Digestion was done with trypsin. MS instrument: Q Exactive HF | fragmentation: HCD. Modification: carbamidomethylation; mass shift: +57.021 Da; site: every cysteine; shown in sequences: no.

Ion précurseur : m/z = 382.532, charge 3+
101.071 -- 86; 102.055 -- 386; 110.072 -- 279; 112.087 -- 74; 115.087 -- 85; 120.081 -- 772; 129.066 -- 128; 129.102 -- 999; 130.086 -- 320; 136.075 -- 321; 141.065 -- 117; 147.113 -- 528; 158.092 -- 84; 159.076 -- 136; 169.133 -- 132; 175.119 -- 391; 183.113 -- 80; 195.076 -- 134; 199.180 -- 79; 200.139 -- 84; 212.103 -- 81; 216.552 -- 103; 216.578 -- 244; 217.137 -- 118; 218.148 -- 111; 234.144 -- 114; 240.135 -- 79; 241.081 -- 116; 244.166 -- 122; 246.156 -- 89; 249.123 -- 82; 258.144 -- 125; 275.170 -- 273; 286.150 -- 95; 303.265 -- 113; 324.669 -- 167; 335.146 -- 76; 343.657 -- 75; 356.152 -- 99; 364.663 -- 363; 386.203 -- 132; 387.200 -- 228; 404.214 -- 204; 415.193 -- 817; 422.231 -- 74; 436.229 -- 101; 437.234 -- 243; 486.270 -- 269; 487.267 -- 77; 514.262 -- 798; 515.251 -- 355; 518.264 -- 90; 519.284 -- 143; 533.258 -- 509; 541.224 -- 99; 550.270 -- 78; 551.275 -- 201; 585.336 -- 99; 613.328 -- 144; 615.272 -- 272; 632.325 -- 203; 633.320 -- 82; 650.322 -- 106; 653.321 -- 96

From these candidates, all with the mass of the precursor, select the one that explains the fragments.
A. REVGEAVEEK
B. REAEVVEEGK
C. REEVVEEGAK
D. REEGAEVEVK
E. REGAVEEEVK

Choice C, REEVVEEGAK.

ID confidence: 0.99
Peak identities:
129.102	y1-H2O
415.193	b3
514.262	b4
147.113	y1
533.258	y5
102.055	E immonium
515.251	y5-H2O
130.086	y1-NH3
275.170	y3
387.200	a3
404.214	y4
632.325	y6
613.328	b5
386.203	y4-H2O
258.144	y3-NH3
218.148	y2
585.336	a5
286.150	b2
200.139	y2-H2O
249.123	b4-NH3++
112.087	R-NH3 immonium